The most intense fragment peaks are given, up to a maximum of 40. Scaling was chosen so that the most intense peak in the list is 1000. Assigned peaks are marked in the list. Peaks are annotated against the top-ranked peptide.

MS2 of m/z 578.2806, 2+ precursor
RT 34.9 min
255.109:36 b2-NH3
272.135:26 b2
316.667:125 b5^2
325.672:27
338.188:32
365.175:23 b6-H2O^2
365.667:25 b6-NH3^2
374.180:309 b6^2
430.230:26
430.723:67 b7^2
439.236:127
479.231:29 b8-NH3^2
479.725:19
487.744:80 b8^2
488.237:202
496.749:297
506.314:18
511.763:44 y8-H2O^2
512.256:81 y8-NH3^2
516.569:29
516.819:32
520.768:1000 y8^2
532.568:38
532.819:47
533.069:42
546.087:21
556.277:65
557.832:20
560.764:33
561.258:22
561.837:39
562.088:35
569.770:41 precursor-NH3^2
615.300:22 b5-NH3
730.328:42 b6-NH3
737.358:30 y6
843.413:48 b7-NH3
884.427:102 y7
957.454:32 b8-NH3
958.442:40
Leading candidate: DRFGRDLNY
Confidence in the match: 0.99
Also possible: none in contention
PTMs: none; Molecular formula: C50H74N16O16; Calculated monoisotopic mass: 1154.5469 Da; Error: -0.2 ppm; Bond coverage: 7 of 8; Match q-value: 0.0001

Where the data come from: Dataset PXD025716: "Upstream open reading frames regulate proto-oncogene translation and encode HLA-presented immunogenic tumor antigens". The sample is from Homo sapiens. Experimental condition: material: CD34-enriched hematopoietic progenitor cells from mobilized blood; clinical group: benign (no hematological malignancy); extract: HLA class I peptides (W6/32 immunoaffinity); method: nano-LC-MS/MS, Orbitrap Fusion Lumos, CID, positive. Note that the peptides were measured with no protease digestion. Fragmentation method: CID.